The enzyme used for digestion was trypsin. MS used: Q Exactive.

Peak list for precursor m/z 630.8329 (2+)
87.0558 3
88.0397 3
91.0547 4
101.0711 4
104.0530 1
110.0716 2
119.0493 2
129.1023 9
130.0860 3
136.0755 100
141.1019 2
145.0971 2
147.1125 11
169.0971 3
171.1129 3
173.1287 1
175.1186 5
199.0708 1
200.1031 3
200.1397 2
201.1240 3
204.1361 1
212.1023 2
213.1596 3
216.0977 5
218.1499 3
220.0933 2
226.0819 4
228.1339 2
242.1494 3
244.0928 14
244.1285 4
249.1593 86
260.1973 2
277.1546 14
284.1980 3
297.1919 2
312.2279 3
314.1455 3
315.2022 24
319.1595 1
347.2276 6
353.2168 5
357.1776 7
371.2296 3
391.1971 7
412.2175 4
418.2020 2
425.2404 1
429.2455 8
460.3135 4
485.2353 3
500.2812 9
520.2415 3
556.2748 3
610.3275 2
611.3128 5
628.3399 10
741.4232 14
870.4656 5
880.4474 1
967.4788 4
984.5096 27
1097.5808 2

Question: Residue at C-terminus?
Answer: It is lysine (K).

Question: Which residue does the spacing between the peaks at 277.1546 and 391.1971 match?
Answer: The difference is 114.0425, which corresponds to asparagine (N), residue mass 114.0429.

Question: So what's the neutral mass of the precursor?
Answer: 1259.651 Da, calculated as (m/z − 1.00728) × 2.

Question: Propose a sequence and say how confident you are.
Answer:
* YINELQANPAK, 0.99

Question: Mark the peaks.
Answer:
- N immonium, 87.0558
- Q immonium, 101.0711
- y1-H2O, 129.1023
- y1-NH3, 130.0860
- Y immonium, 136.0755
- internal PA-CO, 141.1019
- y1, 147.1125
- internal PA, 169.0971
- internal QA, 200.1031
- y2-H2O, 200.1397
- y2-NH3, 201.1240
- internal NP, 212.1023
- internal NE-CO, 216.0977
- y2, 218.1499
- internal NE-H2O, 226.0819
- internal IN, 228.1339
- internal LQ, 242.1494
- internal NE, 244.0928
- a2, 249.1593
- b2, 277.1546
- y3-H2O, 297.1919
- internal QAN, 314.1455
- y3, 315.2022
- internal INE, 357.1776
- b3, 391.1971
- y4-NH3, 412.2175
- y4, 429.2455
- internal NELQ, 485.2353
- y5, 500.2812
- b4, 520.2415
- y6-NH3, 611.3128
- y6, 628.3399
- y7, 741.4232
- y8, 870.4656
- y9-NH3, 967.4788
- y9, 984.5096

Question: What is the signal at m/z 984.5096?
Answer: The annotation at m/z 984.5096 is y9, which stands for the last 9 residues (NELQANPAK), charge 1+.

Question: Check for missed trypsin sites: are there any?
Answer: Zero missed sites.

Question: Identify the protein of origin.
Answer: Transketolase 2 (tktB, P33570), residues 343 to 353.